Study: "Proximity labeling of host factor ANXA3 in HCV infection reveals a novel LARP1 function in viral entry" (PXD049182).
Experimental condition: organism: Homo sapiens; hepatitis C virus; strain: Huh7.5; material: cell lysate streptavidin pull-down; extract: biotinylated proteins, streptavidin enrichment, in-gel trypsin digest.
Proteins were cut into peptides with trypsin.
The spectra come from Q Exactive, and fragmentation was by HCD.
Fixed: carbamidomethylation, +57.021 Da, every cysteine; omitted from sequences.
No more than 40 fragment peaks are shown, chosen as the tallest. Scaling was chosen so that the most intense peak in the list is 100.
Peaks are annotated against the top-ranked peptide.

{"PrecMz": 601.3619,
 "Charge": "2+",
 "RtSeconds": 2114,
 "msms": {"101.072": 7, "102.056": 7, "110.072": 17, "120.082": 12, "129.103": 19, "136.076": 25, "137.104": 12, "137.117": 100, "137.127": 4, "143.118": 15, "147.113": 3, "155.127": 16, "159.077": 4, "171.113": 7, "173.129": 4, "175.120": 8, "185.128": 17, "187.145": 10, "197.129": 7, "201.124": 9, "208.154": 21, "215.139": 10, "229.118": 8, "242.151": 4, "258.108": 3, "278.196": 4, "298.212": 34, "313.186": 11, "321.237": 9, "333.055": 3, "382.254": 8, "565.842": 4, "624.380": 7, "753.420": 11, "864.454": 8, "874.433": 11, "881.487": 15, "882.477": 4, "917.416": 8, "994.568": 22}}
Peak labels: 155.127 y1 | 382.254 y4 | 624.380 y6 | 753.420 y7 | 881.487 y8 | 994.568 y9 | 565.842 y10^2+ | 208.154 b2 | 321.237 b3 | 137.117 y1-H2O | 864.454 y8-NH3 | 258.108 internal EGA | 101.072 imm Q | 102.056 imm E
Peptide call: AK(+8.01)LQELEGAVK(+8.01), 99%
Mass error: +3.6 ppm
Cleavages seen: 7 of 10